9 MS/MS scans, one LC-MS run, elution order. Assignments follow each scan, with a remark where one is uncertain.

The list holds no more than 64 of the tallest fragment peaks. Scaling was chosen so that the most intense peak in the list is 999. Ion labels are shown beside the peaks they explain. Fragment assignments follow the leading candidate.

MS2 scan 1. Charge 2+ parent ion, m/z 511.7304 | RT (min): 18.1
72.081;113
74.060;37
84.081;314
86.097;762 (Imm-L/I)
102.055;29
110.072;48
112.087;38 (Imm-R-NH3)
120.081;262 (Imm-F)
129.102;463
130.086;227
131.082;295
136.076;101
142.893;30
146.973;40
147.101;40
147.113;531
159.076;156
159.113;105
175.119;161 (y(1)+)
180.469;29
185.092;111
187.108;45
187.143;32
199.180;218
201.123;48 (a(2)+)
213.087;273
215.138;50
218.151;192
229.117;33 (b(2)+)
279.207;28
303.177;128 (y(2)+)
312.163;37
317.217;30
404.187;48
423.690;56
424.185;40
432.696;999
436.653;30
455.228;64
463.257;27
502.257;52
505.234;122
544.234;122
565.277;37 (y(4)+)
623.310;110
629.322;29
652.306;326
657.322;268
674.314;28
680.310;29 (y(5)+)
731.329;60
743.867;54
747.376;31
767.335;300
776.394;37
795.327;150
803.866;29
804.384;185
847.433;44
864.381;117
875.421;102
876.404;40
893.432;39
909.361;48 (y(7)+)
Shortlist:
#1 IDNDFDQR, medium, 75%
Neutral mass: 1021.446 Da

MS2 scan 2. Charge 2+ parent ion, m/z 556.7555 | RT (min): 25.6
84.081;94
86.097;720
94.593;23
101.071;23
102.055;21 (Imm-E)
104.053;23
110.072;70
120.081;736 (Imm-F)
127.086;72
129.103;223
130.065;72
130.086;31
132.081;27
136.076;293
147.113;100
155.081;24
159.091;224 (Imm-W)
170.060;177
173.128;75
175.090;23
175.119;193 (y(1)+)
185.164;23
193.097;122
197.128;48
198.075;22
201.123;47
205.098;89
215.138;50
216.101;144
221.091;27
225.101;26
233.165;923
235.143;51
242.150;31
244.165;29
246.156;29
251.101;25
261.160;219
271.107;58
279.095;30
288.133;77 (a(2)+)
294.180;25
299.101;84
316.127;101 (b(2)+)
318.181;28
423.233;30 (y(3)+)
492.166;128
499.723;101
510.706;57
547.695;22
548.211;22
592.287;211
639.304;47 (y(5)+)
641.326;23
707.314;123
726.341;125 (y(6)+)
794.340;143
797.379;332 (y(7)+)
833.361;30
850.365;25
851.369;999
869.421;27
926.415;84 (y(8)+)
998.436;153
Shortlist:
#1 WEASSETFR, fairly high, 90%
Modified residues: none; Chemical formula: C49H69N13O17; Bond coverage: 6 of 8; Neutral mass: 1111.496 Da; Residues whose order the peaks leave open: S5-E6, T7-F8
Likely co-fragmented peptide: LFGSDSC[Carbamidomethyl]VAR [z=2] - y(2)+ (246.156) | b(2)+ (261.160) | b(3)+ (318.181) | y(5)+ (592.287) | y(6)+ (707.314) | y(7)+ (794.340) | y(8)+ (851.369) | y(9)+ (998.436)

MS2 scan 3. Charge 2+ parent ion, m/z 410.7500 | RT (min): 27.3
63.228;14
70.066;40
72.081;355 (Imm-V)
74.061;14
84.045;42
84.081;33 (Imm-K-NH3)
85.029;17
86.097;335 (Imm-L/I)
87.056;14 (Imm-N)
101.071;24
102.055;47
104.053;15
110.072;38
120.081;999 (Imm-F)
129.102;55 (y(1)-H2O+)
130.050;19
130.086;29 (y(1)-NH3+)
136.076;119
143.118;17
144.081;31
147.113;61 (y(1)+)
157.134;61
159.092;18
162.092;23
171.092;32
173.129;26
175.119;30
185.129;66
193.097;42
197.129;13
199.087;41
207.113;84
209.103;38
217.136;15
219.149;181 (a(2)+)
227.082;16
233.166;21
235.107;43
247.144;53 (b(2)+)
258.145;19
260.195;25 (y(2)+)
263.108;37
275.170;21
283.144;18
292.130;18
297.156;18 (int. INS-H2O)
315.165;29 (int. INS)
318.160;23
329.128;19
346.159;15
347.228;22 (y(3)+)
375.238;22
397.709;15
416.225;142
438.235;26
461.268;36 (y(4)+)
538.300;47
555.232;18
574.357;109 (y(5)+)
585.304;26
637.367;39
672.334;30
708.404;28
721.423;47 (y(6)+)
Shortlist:
#1 VFINSIK, fairly high, 95%
Modified residues: none; Chemical formula: C39H65N9O10; Bond coverage: 6 of 6; Neutral mass: 819.485 Da; Residues whose order the peaks leave open: none

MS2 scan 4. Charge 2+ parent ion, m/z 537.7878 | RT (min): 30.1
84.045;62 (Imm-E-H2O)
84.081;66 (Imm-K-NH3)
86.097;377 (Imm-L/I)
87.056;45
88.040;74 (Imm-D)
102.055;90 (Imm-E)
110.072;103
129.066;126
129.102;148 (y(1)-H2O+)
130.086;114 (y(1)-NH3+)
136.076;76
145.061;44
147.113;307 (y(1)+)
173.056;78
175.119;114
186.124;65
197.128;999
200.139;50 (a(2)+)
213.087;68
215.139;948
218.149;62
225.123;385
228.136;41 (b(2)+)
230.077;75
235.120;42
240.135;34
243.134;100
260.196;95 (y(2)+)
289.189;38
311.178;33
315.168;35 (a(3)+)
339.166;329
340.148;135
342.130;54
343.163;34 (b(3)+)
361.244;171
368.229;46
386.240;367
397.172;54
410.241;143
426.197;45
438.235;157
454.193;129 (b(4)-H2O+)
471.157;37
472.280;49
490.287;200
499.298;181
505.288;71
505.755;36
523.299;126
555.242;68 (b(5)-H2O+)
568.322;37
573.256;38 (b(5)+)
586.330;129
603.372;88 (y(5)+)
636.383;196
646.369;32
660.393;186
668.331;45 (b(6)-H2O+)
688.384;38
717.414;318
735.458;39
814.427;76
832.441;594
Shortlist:
#1 VQDETLELK, low, 40%
#2 INDLETELK, very low, 35%
The fragments do not clearly separate these candidates.
Neutral mass: 1073.561 Da

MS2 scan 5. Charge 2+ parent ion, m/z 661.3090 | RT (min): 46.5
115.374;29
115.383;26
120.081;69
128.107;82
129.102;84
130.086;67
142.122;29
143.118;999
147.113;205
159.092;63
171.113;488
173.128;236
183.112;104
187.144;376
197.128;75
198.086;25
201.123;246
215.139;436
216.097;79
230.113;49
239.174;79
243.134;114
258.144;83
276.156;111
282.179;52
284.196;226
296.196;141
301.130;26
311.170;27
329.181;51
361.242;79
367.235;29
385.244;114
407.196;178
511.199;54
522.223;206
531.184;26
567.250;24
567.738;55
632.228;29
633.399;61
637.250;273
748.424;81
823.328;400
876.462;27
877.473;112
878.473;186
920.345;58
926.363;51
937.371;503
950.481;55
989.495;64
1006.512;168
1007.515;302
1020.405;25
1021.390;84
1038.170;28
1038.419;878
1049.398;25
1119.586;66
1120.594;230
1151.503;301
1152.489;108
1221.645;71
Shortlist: unassigned
Neutral mass: 1320.603 Da

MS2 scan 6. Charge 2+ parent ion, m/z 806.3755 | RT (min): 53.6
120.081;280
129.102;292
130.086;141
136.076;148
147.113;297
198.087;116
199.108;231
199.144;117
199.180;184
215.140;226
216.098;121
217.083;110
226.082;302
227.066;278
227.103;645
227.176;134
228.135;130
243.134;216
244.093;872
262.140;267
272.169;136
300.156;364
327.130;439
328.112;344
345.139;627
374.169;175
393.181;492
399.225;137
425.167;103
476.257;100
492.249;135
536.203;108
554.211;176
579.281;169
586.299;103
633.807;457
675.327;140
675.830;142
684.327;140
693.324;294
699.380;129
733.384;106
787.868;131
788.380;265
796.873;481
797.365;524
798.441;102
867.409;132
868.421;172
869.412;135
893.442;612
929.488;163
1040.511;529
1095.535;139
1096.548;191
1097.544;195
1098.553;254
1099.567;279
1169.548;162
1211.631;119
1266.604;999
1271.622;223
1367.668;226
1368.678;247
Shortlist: unidentified
Neutral mass: 1610.736 Da

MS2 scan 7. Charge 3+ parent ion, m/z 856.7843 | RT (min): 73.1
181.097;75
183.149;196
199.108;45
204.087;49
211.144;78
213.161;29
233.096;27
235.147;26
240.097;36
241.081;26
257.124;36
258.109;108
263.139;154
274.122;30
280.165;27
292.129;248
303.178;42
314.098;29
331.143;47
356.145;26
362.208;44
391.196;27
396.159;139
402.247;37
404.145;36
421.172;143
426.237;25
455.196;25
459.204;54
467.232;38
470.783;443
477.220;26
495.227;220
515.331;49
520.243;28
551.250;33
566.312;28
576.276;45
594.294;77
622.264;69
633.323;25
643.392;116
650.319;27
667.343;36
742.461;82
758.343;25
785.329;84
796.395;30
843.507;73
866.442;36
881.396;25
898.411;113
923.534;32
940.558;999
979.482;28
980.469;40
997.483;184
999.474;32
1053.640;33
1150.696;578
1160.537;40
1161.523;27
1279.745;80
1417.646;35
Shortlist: unknown
Neutral mass: 2567.331 Da
Part of the spectrum fits: MAQQYYLVYQEPIPTVQLVQR [z=3] - y(2)+ (303.178) | b(3)+ (331.143) | y(3)+ (402.247) | b(4)+ (459.204) | y(4)+ (515.331) | b(5)+ (622.264) | y(5)+ (643.392) | y(6)+ (742.461) | b(6)+ (785.329) | y(7)+ (843.507) | b(7)+ (898.411) | y(8)+ (940.558) | b(8)+ (997.483) | y(9)+ (1053.640) | y(10)+ (1150.696) | b(9)+ (1160.537) | y(11)+ (1279.745) | b(11)+ (1417.646)

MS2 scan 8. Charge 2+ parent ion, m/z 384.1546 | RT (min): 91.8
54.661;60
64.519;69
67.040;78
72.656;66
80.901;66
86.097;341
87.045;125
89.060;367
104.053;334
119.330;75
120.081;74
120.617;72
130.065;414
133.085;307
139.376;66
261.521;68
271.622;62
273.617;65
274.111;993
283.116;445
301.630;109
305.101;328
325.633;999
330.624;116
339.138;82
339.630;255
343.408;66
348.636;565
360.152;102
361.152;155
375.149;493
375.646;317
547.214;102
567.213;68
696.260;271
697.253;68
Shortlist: unidentified
Neutral mass: 766.295 Da

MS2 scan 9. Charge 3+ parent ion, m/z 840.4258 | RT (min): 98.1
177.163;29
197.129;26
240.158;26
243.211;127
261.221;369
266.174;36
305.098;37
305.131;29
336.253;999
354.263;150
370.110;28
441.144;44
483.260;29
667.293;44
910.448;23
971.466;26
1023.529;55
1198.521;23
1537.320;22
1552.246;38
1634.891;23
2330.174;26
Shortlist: not identified
Neutral mass: 2518.256 Da

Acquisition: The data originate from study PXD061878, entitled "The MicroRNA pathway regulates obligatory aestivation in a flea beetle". Sampled organism(s): Psylliodes chrysocephalus. Whole bodies of four females pooled, urea/thiourea extraction, chloroform/methanol precipitation, trypsin digestion in RapiGest, C18 StageTip cleanup; nano-LC reversed phase on Q Exactive HF, data-dependent top-10 HCD, label-free quantification in MaxQuant. Recorded for this sample: material: whole body, adult females (pool of 4). enzyme=trypsin. Tandem mass spectra were obtained by HCD.